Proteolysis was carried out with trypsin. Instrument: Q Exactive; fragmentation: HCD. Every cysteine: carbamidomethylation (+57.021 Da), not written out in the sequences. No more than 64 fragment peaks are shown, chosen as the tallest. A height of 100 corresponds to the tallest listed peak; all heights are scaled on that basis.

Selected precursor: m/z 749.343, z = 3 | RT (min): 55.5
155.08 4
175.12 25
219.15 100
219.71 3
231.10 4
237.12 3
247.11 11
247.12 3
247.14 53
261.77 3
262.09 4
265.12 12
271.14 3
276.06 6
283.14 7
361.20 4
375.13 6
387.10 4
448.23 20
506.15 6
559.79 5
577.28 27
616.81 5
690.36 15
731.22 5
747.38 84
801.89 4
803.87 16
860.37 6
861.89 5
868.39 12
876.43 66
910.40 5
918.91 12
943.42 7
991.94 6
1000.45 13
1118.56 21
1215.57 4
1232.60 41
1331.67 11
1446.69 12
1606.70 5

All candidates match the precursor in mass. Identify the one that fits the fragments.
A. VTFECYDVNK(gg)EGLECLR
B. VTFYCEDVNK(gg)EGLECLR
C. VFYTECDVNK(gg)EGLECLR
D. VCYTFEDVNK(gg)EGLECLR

C, sequence VFYTECDVNK(gg)EGLECLR. For the b and y ions, the match counts are 12 for A, 13 for B, 17 for C and 12 for D.

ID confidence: 99%
Assignments:
m/z 175.12: y1
m/z 219.15: a2
m/z 231.10: TE internal
m/z 237.12: YT-28 internal
m/z 247.11: YT-18 internal
m/z 247.14: b2
m/z 265.12: YT internal
m/z 276.06: CD internal
m/z 375.13: CDV internal
m/z 448.23: y3
m/z 559.79: y8^2
m/z 577.28: y4
m/z 616.81: y9^2
m/z 690.36: y5
m/z 747.38: y6
m/z 803.87: y12^2
m/z 868.39: y13^2
m/z 876.43: y7
m/z 910.40: y14-17^2
m/z 918.91: y14^2
m/z 991.94: y15-17^2
m/z 1000.45: y15^2
m/z 1118.56: y8
m/z 1215.57: y9-17
m/z 1232.60: y9
m/z 1331.67: y10
m/z 1446.69: y11